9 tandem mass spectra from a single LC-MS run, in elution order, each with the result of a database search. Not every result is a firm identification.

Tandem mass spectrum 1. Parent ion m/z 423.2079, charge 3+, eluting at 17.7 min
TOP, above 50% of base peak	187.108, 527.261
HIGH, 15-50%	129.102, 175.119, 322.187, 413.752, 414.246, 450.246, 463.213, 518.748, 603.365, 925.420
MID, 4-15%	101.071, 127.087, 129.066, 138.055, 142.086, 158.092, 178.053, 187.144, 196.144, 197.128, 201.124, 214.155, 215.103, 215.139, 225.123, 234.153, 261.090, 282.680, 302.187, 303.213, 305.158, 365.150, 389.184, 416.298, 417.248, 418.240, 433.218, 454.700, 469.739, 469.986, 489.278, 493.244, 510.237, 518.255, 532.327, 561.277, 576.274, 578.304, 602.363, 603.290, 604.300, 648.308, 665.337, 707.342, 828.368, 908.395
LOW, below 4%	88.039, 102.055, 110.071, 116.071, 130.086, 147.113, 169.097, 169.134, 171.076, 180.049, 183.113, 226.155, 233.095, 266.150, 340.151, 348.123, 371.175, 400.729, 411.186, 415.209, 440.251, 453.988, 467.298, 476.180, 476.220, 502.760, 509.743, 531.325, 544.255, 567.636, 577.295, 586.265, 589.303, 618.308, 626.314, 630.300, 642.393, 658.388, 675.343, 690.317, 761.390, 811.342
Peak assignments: y1 +R (175.119), y2 +F (322.187), y3 +Q (450.246), y4 +Q (578.304), y5 +S (665.337), y6 +M(+31.99) (828.368), y7 +P (925.420), y7++ (463.213), y8++ +K (527.261), b2 +DV (215.103), b4 +KP (440.251), b6 +M(+31.99)S (690.317), y1-NH3 (158.092), y2-NH3 (305.158), y3-NH3 (433.218), y4-NH3 (561.277), y5-NH3 (648.308), y6-NH3 (811.342), y7-NH3 (908.395), y7-NH3++ (454.700), y8-H2O++ (518.255), y8-NH3++ (518.748), a1 (88.039), a2 (187.108), internal-KP (226.155), internal-PM(+31.99)-CO (233.095), internal-PM(+31.99) (261.090), internal-PM(+31.99)S (348.123), internal-KPM(+31.99) (389.184), internal-PM(+31.99)SQ (476.180), internal-KPM(+31.99)S (476.220), imm Q (101.071)
Leading candidate: DVKPM(+31.99)SQQFR
Certainty: 90%
PTMs: dioxidation on M5 | Monoisotopic mass: 1266.6027 Da | Precursor mass error: -0.6 ppm | Matched intensity: 54%

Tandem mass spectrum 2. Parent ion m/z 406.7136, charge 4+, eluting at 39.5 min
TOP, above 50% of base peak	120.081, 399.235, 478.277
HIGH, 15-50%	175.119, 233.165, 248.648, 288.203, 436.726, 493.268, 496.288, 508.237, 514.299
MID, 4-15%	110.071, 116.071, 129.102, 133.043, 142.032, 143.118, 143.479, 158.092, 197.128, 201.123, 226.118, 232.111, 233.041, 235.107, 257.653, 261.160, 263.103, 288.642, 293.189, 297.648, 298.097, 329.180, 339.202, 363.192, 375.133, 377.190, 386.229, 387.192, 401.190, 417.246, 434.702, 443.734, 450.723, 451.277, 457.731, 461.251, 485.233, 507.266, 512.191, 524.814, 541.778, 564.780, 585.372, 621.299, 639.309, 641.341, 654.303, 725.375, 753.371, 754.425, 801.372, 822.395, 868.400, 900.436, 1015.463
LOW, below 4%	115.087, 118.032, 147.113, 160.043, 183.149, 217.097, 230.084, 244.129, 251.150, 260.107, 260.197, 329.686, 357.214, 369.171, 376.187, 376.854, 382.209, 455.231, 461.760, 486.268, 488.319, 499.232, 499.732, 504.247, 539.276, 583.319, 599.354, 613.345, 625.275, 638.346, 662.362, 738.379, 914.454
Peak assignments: y1 +R (175.119), y2 +I (288.203), y3 +E (417.246), y4 +P (514.299), y4++ (257.653), y11+++ (455.231), b2 +LF (261.160), b3 +D (376.187), b6 +KIH (754.425), b7 +C(+57.02) (914.454), b7++ (457.731), b8++ +V (507.266), y1-NH3 (158.092), y3-H2O (399.235), y4-H2O (496.288), y4-H2O++ (248.648), y5-NH3++ (297.648), b4-H2O (486.268), b4-NH3++ (244.129), b5-H2O (599.354), a2 (233.165), internal-C(+57.02)V-CO (232.111), internal-FD-CO (235.107), internal-IH (251.150), internal-C(+57.02)V (260.107), internal-FD (263.103), internal-HC(+57.02) (298.097), internal-DKI (357.214), internal-KIHC(+57.02) (539.276), imm H (110.071), imm F (120.081), imm C(cam) (133.043)
Leading candidate: LFDKIHC(+57.02)VN(-17.03)PEIR
Certainty: 90%
PTMs: carbamidomethylation on C7 and ammonia loss on N9 | Monoisotopic mass: 1622.8239 Da | Precursor mass error: +0.9 ppm | Matched intensity: 52%

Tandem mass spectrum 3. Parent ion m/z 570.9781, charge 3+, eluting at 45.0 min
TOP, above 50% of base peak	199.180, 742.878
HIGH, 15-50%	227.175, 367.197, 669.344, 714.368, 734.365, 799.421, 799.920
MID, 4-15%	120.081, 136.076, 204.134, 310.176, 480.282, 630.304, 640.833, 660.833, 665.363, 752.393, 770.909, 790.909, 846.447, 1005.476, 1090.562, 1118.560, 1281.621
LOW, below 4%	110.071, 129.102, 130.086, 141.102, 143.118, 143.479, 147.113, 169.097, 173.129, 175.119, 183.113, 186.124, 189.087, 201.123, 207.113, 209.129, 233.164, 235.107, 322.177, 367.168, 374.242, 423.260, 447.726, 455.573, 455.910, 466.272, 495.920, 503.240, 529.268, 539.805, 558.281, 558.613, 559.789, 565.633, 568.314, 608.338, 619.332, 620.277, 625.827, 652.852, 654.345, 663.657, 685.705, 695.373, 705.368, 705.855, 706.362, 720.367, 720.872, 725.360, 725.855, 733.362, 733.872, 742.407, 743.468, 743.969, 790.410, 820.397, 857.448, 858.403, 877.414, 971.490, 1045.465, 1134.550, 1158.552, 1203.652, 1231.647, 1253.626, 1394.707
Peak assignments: no ion series assigned
Leading candidate: no reliable match

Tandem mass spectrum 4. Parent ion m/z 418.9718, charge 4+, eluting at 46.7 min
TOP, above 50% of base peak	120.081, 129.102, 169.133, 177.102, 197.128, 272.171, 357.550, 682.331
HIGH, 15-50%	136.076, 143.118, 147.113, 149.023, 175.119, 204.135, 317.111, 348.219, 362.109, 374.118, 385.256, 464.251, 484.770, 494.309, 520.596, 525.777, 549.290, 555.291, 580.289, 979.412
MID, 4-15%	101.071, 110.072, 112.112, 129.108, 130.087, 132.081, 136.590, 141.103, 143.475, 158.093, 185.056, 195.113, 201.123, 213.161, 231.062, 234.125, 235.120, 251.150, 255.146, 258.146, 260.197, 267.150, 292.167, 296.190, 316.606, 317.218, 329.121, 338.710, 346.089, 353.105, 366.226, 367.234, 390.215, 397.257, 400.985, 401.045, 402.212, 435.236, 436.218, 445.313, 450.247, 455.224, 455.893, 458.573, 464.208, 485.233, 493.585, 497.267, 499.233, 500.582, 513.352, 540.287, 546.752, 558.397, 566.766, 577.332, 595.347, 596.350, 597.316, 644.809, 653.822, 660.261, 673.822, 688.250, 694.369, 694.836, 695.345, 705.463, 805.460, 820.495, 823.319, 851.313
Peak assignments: y1 +R (175.119), y2 +P (272.171), y2++ (136.590), y3 +L (385.256), y4 +K (513.352), y12++ (695.345), b2 +VL (213.161), b12++ (644.809), y1-NH3 (158.093), y2-NH3 (255.146)
Leading candidate: VLAESSSSNPM(+57.02)KLPR
Certainty: 20%
Could also be: VLAE(+57.02)SSSSNPMKLPR, 15%; VLAESSSSNPMK(+57.02)LPR, 5%; other, 60%
Too few site-determining ions to place the modification firmly.

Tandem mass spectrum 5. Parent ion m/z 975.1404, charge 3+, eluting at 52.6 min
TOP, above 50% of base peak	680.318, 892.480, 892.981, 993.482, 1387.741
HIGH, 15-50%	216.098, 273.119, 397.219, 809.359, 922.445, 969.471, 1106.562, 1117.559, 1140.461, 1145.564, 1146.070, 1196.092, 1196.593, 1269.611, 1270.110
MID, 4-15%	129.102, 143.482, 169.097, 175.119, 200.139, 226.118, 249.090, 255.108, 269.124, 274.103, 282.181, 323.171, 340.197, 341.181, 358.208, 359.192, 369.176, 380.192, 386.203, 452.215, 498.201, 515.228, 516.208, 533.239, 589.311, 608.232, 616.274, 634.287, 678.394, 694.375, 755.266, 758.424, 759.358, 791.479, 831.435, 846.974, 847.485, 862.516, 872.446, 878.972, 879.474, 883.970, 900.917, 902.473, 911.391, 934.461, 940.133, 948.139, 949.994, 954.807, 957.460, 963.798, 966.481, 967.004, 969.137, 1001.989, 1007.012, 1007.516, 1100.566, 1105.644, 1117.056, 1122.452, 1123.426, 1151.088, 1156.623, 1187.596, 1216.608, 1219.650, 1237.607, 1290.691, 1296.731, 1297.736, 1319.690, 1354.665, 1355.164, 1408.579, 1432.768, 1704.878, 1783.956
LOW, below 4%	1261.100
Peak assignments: no ion series assigned
Leading candidate: not identified

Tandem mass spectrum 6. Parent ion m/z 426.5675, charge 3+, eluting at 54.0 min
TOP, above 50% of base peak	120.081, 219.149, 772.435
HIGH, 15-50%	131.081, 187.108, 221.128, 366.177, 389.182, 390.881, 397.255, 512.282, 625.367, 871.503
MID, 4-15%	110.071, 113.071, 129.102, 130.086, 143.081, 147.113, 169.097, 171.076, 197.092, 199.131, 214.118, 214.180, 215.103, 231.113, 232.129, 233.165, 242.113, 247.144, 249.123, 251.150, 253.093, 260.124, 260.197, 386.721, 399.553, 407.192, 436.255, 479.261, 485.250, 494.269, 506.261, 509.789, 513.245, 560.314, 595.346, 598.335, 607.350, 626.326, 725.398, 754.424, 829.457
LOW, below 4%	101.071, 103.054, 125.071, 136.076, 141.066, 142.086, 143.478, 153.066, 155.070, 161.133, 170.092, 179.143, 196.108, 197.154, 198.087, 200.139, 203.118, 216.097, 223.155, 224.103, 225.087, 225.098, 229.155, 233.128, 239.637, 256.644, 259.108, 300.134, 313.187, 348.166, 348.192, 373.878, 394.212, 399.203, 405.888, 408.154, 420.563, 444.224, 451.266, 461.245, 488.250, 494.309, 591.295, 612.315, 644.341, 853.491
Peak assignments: y1 +K (147.113), y2 +L (260.197), y3 +H (397.255), y3++ (199.131), y4 +D (512.282), y4++ (256.644), y5 +L (625.367), y5++ (313.187), y6 +F (772.435), y6++ (386.721), y7 +V (871.503), y7++ (436.255), y8++ +F (509.789), y9++ +T (560.314), y9+++ (373.878), b2 +(+57.02)-TT (260.124), b3 +F (407.192), b4 +V (506.261), y1-H2O (129.102), y1-NH3 (130.086), y4-H2O (494.269), y5-H2O (607.350), y6-H2O (754.424), y7-H2O (853.491), b2-H2O (242.113), b3-H2O (389.182), b4-H2O (488.250), a1 (131.081), a2 (232.129), prec-H2O+++ (420.563), internal-FV-CO (219.149), internal-TF-CO (221.128), internal-HL-CO (223.155), internal-DH-CO (225.098), internal-TF-H2O (231.113), internal-FV (247.144), internal-TF (249.123), internal-HL (251.150), internal-DH (253.093), internal-TFV (348.192), internal-LDH (366.177), internal-FVF (394.212), internal-LDHL (479.261), internal-FLDH (513.245), imm H (110.071), imm F (120.081)
Leading candidate: (+57.02)-TTFVFLDHLK
Certainty: 90%
PTMs: carbamidomethylation on the N-terminus | Monoisotopic mass: 1276.6816 Da | Precursor mass error: -0.7 ppm | Matched intensity: 74%

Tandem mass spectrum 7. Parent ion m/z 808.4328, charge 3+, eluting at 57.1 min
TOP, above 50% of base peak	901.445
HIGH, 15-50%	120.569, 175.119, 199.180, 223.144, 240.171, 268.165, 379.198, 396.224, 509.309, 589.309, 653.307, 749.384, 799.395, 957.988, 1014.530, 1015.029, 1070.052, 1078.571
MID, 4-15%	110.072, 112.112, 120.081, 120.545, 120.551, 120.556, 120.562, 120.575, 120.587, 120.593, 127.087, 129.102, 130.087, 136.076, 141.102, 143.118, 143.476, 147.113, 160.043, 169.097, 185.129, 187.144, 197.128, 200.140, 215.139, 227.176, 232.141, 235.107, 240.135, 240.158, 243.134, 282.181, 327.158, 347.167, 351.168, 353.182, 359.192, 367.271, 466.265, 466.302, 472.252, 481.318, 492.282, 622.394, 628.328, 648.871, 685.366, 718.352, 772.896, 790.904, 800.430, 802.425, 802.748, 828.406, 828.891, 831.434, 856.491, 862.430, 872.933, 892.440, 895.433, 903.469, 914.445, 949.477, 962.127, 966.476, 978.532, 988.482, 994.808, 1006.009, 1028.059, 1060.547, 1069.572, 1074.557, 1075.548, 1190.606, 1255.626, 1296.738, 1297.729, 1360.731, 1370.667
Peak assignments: y1 +K (147.113), y9 (1069.572), y11 +AD (1255.626), y11++ (628.328), y12 +D (1370.667), y14++ +NI (799.395), y15++ +F (872.933), y16++ +G (901.445), y17++ +L (957.988), y18++ +L (1014.530), y19++ +Q (1078.571), b2 +(+26.02)-QL (268.165), b3 +Q (396.224), b4 +L (509.309), b5 +L (622.394), y1-H2O (129.102), y1-NH3 (130.087), y2-H2O (200.140), y16-H2O++ (892.440), y17-NH3++ (949.477), y18-NH3++ (1006.009), y19-NH3++ (1070.052), b3-NH3 (379.198), b4-NH3 (492.282), a1 (127.087), a2 (240.171), prec-H2O+++ (802.425), prec-NH3+++ (802.748), internal-LL-CO (199.180), internal-LL (227.176), internal-TEK (359.192), imm H (110.072), imm F (120.081), y18++ isotope (1015.029)
Leading candidate: (+26.02)-QLQLLGFNIDADTEKREHAAK
Certainty: 85%
Could also be: other, 15%
PTMs: an acetaldehyde adduct on the N-terminus | Monoisotopic mass: 2422.2605 Da | Precursor mass error: +6.6 ppm | Matched intensity: 51%

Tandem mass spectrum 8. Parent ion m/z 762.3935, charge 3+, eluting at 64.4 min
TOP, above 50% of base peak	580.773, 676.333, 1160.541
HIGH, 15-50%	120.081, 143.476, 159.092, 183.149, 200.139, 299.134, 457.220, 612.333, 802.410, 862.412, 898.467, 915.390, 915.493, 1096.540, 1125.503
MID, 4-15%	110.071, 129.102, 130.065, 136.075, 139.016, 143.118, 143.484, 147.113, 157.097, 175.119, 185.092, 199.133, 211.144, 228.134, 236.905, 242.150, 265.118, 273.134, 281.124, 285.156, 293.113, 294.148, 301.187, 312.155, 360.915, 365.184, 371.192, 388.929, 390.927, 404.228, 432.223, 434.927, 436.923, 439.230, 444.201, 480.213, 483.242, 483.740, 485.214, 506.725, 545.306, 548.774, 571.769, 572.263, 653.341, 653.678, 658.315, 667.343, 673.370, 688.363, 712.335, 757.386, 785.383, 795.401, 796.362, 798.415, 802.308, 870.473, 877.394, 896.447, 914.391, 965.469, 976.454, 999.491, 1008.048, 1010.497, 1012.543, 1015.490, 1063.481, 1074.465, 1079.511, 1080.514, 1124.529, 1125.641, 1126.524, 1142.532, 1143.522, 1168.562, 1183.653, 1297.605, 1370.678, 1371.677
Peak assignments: y1 +K (147.113), y2 +M(+15.99) (294.148), y3 +A (365.184), y4 +D (480.213), y6 +PV (676.333), y7 +W (862.412), y8 +N (976.454), y9 +S (1063.481), y10 +P (1160.541), y10++ (580.773), y12 +PI (1370.678), b2 +(+57.02)-GL (228.134), b3 +G (285.156), b4 +F (432.223), b5 +L (545.306), b6 +Q (673.370), b7 +E (802.410), b8 +I (915.493), b9 +P (1012.543), y1-H2O (129.102), y3-CH4SO (301.187), y6-CH4SO (612.333), y7-CH4SO (798.415), y9-CH4SO (999.491), y10-CH4SO (1096.540), y10-H2O (1142.532), y10-NH3 (1143.522), y10-CH4SO++ (548.774), y10-H2O++ (571.769), y10-NH3++ (572.263), b7-NH3 (785.383), b8-NH3 (898.467), a2 (200.139), a4 (404.228), internal-PS-CO (157.097), internal-IP-CO (183.149), internal-PS (185.092), internal-IP (211.144), internal-LQ (242.150), internal-PSN-H2O (281.124), internal-PSN (299.134), internal-PVD (312.155), internal-LQE (371.192), internal-PSNW (485.214), imm F (120.081), imm W (159.092), y12 isotope (1371.677)
Leading candidate: (+57.02)-GLGFLQEIPIPSNWPVDAM(+15.99)K
Certainty: 65%
Could also be: other, 35%

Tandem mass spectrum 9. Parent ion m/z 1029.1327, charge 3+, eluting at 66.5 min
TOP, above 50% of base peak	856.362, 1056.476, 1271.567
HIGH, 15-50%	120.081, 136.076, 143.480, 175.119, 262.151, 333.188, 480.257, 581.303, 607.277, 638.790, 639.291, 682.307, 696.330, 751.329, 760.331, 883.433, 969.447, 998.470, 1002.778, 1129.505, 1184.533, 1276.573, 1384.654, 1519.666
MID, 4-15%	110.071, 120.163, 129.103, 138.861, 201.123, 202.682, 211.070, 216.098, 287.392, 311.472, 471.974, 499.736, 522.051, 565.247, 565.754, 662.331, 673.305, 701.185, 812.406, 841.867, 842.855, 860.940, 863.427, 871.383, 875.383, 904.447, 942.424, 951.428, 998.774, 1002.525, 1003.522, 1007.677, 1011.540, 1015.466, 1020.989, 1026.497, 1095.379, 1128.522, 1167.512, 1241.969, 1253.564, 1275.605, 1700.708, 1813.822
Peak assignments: y1 +R (175.119), y2 +S (262.151), y3 +A (333.188), y4 +F (480.257), y5 +T (581.303), y6 +D (696.330), y7 +C(+57.02) (856.362), y8 +L (969.447), y9 +S (1056.476), y10 +Q (1184.533), y11 +S (1271.567), y12 +L (1384.654), b10++ (565.754), b11++ +F (639.291), b17++ (951.428), b18++ +Q (1015.466), y10-NH3 (1167.512), y11-H2O (1253.564), b17-H2O++ (942.424), internal-LS (201.123), internal-SQ (216.098), imm H (110.071), imm F (120.081), imm Y (136.076)
Leading candidate: (+43.01)-M(+15.99)STLHALADMFSSSYLSQSLC(+57.02)DTFASR
Certainty: 35%
Could also be: (+43.01)-MSTLHALADM(+15.99)FSSSYLSQSLC(+57.02)DTFASR, 10%; other, 55%
Too few site-determining ions to place the modification firmly.

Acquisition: The sample was obtained from Caenorhabditis elegans. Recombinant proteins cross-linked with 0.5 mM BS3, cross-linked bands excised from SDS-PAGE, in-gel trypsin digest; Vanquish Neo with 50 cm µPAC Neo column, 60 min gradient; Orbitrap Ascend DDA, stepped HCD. Sample details: treatment: BS3 cross-linking; dose: 0.5 mM BS3; extract: in-gel trypsin digest of cross-linked bands. Proteins were digested with trypsin. Spectra were acquired on Orbitrap Ascend.